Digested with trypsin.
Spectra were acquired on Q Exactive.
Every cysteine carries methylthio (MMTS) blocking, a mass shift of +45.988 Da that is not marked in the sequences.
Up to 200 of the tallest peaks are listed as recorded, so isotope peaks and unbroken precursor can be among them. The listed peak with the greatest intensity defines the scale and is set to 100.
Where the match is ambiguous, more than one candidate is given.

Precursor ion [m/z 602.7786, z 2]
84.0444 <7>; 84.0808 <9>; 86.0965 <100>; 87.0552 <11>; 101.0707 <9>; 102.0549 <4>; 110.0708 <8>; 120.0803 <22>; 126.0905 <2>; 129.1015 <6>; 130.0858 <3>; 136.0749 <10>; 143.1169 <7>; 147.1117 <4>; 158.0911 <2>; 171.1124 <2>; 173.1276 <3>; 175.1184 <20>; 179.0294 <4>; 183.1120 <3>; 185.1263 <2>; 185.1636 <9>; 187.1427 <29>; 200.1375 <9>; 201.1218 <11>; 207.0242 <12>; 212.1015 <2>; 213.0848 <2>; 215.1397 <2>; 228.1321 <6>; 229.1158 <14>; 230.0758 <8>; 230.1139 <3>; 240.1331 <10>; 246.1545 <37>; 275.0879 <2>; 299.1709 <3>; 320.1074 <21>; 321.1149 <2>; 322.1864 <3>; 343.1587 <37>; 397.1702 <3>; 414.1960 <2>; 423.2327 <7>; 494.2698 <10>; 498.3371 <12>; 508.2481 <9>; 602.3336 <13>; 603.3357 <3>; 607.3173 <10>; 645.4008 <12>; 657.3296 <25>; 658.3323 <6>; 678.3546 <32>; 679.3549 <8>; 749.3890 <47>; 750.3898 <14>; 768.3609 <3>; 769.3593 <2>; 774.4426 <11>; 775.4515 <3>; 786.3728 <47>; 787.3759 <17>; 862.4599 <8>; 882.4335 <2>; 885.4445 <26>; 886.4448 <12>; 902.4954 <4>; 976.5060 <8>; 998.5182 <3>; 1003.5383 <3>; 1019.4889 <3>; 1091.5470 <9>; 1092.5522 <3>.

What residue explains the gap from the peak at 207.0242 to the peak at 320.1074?
The spacing comes out at 113.0832. That corresponds to leucine or isoleucine (L/I), residue mass 113.0841.

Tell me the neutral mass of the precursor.
Neutral mass = 2 × (m/z − 1.00728) = 1203.543 Da.

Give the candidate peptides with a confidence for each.
- GCLVEYATFR (prob. 99%)

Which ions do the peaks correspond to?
{"86.10": "L/I immonium", "786.37": "y6", "885.44": "y7", "657.33": "y5", "120.08": "F immonium", "320.11": "b3", "175.12": "y1", "787.38": "y6 13C", "229.12": "internal VE", "886.44": "y7 13C", "207.02": "b2", "201.12": "internal VE-CO", "494.27": "y4", "136.07": "Y immonium", "423.23": "y3", "84.04": "E-H2O immonium", "658.33": "y5 13C", "179.03": "a2", "102.05": "E immonium", "998.52": "y8", "768.36": "y6-H2O", "322.19": "y2", "769.36": "y6-H2O 13C", "158.09": "y1-NH3"}

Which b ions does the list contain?
b2 and b3.

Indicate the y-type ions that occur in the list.
y1, y2, y3, y4, y5, y6, y7 and y8.

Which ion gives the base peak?
Ion L/I immonium is the peak at m/z 86.0965: the immonium ion of leucine or isoleucine.